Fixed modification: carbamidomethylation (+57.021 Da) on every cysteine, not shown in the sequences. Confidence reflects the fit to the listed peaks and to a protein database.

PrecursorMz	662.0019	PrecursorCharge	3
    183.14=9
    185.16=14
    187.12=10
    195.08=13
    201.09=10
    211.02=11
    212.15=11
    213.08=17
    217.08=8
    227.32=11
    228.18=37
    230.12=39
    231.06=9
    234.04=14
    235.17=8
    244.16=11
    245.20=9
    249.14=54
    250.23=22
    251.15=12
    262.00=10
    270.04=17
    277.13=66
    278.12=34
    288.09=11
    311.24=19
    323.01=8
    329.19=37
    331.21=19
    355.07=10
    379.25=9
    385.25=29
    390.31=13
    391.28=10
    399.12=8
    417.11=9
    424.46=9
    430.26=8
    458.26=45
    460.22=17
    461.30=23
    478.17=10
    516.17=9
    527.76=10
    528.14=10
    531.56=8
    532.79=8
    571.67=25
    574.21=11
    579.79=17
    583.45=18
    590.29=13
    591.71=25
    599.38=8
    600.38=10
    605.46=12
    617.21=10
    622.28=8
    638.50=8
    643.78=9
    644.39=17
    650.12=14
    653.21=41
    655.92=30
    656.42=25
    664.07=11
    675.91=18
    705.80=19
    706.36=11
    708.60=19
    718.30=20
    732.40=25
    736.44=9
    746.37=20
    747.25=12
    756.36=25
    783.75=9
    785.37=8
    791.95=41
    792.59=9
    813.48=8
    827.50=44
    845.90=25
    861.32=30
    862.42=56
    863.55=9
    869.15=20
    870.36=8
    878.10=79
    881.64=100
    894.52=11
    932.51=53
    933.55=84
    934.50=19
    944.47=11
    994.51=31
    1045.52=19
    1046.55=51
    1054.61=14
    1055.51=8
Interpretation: TQTAATVEQCSVHLPVSR
Probability correct: 0.99
Calculated monoisotopic mass: 1982.9844 Da
Precursor mass error: -0.3 ppm
Explained intensity: 23%
Backbone bonds with an ion: 10 of 17
Protein match: Rho GTPase-activating protein 6 (Arhgap6, O54834)
Species: Mus musculus
Neutral mass: 1982.984 Da
Ion assignments:
ion	m/z
y2+	262.00
y4+	458.26
y6+	708.60
y8+	894.52
y9+	1054.61
y9++	527.76
y12++	705.80
y13++	756.36
y14++	791.95
y15++	827.50
y16++	878.10
b2+	230.12
b3+	331.21
b6+	574.21
b16++	862.42
y2-H2O+	244.16
b8-NH3+	785.37
y9+ 13C	1055.51

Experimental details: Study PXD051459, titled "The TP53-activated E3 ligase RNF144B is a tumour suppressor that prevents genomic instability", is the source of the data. Sample source (organism): Mus musculus. Recorded for this sample: material: oncogene-expressing (E1A, HRas G12V) mouse embryonic fibroblasts; genotype: Rnf144b knockdown (shRNA); medium: DMEM with 10% FBS. Digest: trypsin. Tandem mass spectra were obtained on Orbitrap Eclipse by means of HCD fragmentation. The fragment scans are low resolution (about ±0.5 m/z).